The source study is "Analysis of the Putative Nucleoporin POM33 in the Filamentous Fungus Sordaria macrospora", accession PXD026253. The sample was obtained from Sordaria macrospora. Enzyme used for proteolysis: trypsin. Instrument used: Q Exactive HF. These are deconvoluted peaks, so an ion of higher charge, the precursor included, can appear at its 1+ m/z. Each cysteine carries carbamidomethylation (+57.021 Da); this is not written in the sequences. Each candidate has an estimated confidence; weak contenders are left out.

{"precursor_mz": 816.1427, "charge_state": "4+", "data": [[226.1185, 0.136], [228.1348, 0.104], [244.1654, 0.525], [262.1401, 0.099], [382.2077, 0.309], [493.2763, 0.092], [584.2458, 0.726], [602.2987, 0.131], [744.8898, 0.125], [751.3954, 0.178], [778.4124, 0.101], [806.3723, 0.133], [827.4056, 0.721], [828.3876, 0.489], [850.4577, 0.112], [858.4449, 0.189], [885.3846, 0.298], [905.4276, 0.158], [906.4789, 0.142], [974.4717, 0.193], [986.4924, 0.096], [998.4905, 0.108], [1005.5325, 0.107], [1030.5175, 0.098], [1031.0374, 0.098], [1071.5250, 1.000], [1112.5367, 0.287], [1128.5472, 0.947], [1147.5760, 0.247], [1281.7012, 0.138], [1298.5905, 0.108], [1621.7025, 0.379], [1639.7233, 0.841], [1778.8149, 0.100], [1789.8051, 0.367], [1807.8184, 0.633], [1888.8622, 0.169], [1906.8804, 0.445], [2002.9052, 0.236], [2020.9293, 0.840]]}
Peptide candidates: {"ELDPDHKPDFTNTEPAVNIGPFPQWGDPK": "very likely"}
Modifications: none
Chemical formula: C148H213N37O47
Calculated mass: 3260.5415 Da
Precursor mass error: +0.1 ppm
Matched intensity: 71%
Bond coverage: 10 of 28
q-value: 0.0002
Protein match: GTP cyclohydrolase II (SMACR_07018, A0A8S8ZCW7)
Neutral mass: 3260.542 Da
Peak labels: int PQ = 226.1185, int NI = 228.1348, y2 = 244.1654, int PAVN = 382.2077, int PQWGD = 584.2458, y5 = 602.2987, y7 = 827.4056, y8 = 974.4717, y9 = 1071.5250, y10 = 1128.5472, b14-H2O = 1621.7025, b14 = 1639.7233, b16-H2O = 1789.8051, b16 = 1807.8184, b17-H2O = 1888.8622, b17 = 1906.8804, b18-H2O = 2002.9052, b18 = 2020.9293